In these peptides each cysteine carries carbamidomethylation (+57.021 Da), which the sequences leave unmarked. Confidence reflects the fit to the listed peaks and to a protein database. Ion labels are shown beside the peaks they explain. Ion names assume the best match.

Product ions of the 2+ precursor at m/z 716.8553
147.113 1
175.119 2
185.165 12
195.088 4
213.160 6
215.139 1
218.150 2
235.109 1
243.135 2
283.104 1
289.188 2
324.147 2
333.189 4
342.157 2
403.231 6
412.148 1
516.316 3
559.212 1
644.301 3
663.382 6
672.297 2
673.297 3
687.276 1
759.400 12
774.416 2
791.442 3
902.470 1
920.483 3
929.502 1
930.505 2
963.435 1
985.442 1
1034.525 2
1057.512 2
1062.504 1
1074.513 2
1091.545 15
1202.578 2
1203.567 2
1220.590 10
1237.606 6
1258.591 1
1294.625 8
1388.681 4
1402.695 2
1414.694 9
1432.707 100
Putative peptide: no peptide assigned

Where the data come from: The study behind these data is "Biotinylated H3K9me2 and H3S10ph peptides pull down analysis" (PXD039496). Organism: Mus musculus. Sample details: strain: EGFP-SSC cell line; material: spermatogonial stem cell lysate; time: 48 h differentiation co-culture; extract: biotin-streptavidin peptide pull-down, on-bead digest. Digestion: trypsin. Spectra were acquired on Orbitrap Fusion Lumos. The software merged each recognised isotope cluster into one peak at charge 1.